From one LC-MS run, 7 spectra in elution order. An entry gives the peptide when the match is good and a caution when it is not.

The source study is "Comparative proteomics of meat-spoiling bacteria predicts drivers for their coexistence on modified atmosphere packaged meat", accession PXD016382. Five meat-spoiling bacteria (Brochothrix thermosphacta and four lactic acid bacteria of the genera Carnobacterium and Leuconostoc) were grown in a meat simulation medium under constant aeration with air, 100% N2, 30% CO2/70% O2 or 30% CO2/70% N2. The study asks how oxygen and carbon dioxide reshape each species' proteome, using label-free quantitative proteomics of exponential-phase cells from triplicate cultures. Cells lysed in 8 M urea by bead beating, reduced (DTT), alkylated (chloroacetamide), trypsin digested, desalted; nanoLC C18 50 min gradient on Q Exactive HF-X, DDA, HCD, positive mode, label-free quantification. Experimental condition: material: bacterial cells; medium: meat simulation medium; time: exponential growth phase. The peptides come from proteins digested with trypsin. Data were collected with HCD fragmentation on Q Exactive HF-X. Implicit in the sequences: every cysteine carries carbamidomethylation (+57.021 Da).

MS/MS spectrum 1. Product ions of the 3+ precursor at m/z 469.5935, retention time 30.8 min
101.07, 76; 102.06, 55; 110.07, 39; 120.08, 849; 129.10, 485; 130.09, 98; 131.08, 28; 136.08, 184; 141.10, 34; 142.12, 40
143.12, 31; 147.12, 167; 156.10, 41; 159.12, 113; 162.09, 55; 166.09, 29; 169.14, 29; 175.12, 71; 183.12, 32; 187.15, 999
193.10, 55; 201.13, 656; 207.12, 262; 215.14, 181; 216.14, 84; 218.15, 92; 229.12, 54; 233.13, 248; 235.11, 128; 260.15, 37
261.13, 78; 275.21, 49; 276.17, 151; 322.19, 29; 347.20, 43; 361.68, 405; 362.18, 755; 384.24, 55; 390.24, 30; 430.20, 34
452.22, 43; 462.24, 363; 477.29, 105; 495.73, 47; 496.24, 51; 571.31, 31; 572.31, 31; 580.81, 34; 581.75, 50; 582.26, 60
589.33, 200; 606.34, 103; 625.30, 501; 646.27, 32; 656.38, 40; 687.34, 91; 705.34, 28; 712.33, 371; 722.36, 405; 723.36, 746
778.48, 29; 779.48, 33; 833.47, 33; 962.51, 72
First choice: DISKENIEAMKK picked at isotope +1
Confidence: 0.95
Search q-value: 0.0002
Explained peaks: y1+ +K at 147.12; y2+ +K at 275.21; y4+ +AM at 477.29; y5+ +E at 606.34; y7+ +NI at 833.47; y8+ +E at 962.51; y10++ +SK at 589.33; b2+ +DI at 229.12; b6+ at 687.34; y1-H2O+ at 129.10; y1-NH3+ at 130.09; y10-NH3++ at 580.81; a2+ at 201.13; immonium E at 102.06

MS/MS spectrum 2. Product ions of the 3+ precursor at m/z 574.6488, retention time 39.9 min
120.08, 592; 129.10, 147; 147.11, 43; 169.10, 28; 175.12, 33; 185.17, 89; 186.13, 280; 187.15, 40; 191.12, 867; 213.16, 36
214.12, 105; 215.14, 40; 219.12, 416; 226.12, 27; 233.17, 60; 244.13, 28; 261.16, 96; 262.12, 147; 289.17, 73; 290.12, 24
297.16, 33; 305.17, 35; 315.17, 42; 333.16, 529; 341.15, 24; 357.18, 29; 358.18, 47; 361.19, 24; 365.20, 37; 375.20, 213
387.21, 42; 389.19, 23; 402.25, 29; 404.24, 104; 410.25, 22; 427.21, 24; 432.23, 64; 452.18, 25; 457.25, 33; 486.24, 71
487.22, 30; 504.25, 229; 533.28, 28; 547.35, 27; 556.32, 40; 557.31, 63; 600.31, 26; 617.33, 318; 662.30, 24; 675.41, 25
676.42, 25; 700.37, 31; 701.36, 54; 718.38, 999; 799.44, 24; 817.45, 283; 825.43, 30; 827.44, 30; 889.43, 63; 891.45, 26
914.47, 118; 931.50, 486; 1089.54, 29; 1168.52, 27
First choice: unassigned

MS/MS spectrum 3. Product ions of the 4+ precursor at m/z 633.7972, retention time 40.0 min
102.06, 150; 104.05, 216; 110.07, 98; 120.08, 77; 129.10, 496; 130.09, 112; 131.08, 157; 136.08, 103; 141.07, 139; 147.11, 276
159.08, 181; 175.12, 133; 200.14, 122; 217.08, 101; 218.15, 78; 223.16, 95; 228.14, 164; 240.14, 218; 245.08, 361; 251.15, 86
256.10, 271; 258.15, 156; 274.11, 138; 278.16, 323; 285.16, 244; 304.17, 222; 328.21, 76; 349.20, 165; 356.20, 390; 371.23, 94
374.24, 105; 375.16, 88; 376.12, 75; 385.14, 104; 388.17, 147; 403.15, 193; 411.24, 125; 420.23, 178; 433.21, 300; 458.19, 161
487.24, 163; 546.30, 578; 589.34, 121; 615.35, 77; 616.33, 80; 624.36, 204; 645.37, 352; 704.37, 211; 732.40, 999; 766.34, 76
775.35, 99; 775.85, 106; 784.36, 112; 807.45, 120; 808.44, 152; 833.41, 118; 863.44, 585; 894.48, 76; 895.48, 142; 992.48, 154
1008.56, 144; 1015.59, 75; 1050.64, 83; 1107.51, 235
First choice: AKELGFDYNSHMSSMEDSQVQK picked at isotope +1
Confidence: 0.90
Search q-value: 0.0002
Source protein: Translation initiation factor IF-2 (infB, A0A5F0MBC6)
Explained peaks: y1+ +K at 147.11; y3+ +VQ at 374.24; y5+ +SQ at 589.34; y6+ +D at 704.37; y7+ +E at 833.41; b2+ +AK at 200.14; b14++ at 784.36; y1-H2O+ at 129.10; y1-NH3+ at 130.09; y2-NH3+ at 258.15; b14-H2O++ at 775.35; immonium E at 102.06; immonium M at 104.05; immonium H at 110.07; immonium F at 120.08; immonium Y at 136.08; b14-H2O++ M+1 at 775.85

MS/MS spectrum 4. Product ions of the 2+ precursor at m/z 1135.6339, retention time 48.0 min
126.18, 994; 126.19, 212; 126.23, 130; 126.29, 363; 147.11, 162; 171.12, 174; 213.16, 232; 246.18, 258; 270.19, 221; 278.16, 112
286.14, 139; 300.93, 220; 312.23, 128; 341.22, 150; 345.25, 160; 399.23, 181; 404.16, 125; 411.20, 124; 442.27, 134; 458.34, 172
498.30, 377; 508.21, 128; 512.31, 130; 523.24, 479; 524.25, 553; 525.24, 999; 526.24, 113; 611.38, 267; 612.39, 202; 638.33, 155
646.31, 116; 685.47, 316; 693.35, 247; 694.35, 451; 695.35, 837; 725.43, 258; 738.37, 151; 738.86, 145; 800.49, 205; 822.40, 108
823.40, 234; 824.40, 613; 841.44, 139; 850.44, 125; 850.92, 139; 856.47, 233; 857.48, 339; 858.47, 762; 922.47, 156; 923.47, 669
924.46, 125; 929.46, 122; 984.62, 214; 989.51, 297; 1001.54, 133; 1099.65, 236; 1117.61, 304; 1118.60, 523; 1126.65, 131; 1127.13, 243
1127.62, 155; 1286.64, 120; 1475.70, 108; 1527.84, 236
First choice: AVVATSAEEANKN[+0.9840]AIDGGILVVK
Confidence: 0.98
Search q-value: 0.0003
Source protein: Pyruvate kinase (pyk, A0A2R8A0K1)
Explained peaks: y1+ +K at 147.11; y2+ +V at 246.18; y3+ +V at 345.25; y4+ +L at 458.34; y7+ +GGI at 685.47; y8+ +D at 800.49; y10+ +AI at 984.62; y11+ +N[+0.9840] at 1099.65; b2+ +AV at 171.12; b3+ +V at 270.19; b4+ +A at 341.22; b5+ +T at 442.27; b13+ at 1286.64

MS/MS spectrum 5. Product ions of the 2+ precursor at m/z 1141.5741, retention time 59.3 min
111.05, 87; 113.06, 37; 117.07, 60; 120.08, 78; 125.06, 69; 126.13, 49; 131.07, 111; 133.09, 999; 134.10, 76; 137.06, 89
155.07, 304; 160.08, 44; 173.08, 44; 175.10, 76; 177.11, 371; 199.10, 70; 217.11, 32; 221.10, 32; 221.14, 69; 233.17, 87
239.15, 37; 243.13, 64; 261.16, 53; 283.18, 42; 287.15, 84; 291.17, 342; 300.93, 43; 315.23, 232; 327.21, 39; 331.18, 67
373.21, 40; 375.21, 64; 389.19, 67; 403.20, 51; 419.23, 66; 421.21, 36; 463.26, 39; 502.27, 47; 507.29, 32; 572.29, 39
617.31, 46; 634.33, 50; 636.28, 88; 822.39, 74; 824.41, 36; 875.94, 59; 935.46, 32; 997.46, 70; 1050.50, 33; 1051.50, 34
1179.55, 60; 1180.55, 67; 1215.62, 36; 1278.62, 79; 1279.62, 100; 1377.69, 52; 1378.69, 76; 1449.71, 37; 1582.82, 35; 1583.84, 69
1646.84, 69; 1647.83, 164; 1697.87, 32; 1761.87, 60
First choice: YGLSVNPTAVVEDISVGM[+15.9949]EQR picked at isotope +2
Confidence: 0.75
Other contenders: YGLSVN[+0.9840]PTAVVEDISVGM[+15.9949]EQR picked at isotope +1 - 0.05; YGLSVDPTAVVEDISVGM[+15.9949]EQR picked at isotope +1 - 0.05
Source protein: Heme ABC transporter ATP-binding protein (CKN69_12510, A0A2R8A253)
Explained peaks (best match): y5+ at 636.28; y7+ +SV at 822.39; y8+ +I at 935.46; y9+ +D at 1050.50; y10+ +E at 1179.55; y11+ +V at 1278.62; y12+ +V at 1377.69; y15+ +PTA at 1646.84; b2+ +YG at 221.10; b4+ +LS at 421.21; b6+ +VN at 634.33; y5-CH4SO+ at 572.29; y15-CH4SO+ at 1582.82; b4-H2O+ at 403.20; b5-H2O+ at 502.27; y9+ M+1 at 1051.50; y10+ M+1 at 1180.55; y11+ M+1 at 1279.62; y12+ M+1 at 1378.69; y15+ M+1 at 1647.83

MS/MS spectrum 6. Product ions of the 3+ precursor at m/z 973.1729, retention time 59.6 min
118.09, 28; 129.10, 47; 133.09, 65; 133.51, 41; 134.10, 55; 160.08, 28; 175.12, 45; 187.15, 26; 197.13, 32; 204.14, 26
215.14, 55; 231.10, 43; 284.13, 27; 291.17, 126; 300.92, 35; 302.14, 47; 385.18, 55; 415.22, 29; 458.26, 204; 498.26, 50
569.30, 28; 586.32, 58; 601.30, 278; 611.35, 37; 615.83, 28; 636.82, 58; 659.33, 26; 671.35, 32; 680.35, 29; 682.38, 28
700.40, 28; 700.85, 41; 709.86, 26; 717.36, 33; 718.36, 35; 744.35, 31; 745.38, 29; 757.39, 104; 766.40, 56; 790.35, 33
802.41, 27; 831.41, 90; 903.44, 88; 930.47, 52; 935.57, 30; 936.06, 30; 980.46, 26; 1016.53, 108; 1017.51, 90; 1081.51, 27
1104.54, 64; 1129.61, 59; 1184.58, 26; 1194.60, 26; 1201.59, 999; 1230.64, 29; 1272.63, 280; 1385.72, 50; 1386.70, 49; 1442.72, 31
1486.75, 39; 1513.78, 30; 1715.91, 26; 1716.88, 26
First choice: ISKEEMNAILTEATLAPSSVNMQPWR picked at isotope +1
Confidence: 0.99
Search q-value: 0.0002
Explained peaks: y1+ +R at 175.12; y4+ +QPW at 586.32; y5+ +M at 717.36; y6+ +N at 831.41; y7+ +V at 930.47; y8+ +S at 1017.51; y9+ +S at 1104.54; y10+ +P at 1201.59; y10++ at 601.30; y11+ +A at 1272.63; y11++ at 636.82; y12+ +L at 1385.72; b6+ at 718.36; b8+ +NA at 903.44; b9+ +I at 1016.53; b10+ +L at 1129.61; b11+ +T at 1230.64; b11++ at 615.83; b12++ +E at 680.35; b14++ +AT at 766.40; b16+ +LA at 1715.91; b5-H2O+ at 569.30; b12-H2O++ at 671.35; b14-H2O+ at 1513.78; b14-H2O++ at 757.39; int(LT-CO) at 187.15; int(LT-H2O) at 197.13; int(LT) at 215.14; int(TE) at 231.10; int(TEA-H2O) at 284.13; int(TEA) at 302.14; int(LTEA) at 415.22

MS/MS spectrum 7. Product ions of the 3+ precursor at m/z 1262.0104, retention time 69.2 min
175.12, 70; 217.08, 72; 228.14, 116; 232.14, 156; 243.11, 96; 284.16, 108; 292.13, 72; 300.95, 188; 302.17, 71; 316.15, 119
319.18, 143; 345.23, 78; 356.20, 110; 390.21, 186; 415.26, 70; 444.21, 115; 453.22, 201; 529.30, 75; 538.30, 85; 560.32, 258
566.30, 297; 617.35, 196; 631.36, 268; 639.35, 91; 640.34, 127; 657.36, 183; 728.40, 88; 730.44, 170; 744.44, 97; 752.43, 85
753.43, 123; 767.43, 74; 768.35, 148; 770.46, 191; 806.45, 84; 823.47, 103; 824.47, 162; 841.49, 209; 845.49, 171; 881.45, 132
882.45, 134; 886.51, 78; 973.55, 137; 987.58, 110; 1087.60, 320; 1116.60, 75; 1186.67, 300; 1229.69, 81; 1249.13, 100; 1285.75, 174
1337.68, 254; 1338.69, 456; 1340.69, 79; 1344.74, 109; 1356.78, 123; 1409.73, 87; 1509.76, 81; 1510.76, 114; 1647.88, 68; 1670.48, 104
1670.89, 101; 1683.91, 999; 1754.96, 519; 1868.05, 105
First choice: TDVQPLINEGARPEDISVSIYQAVVNQTIAGLASGR picked at isotope +2
Confidence: 0.65
Other contenders: TDVQPLIN[+0.9840]EGARPEDISVSIYQAVVNQTIAGLASGR picked at isotope +1 - 0.35
Explained peaks (best match): y1+ +R at 175.12; y2+ +G at 232.14; y3+ +S at 319.18; y4+ +A at 390.21; y6+ +GL at 560.32; y7+ +A at 631.36; y8+ +I at 744.44; y9+ +T at 845.49; y10+ +Q at 973.55; y11+ +N at 1087.60; y12+ +V at 1186.67; y13+ +V at 1285.75; y14+ +A at 1356.78; y16+ +YQ at 1647.88; y16++ at 824.47; b2+ +TD at 217.08; b3+ +V at 316.15; b4+ +Q at 444.21; b7+ +PLI at 767.43; b23++ at 1249.13; b28-H2O++ at 1510.76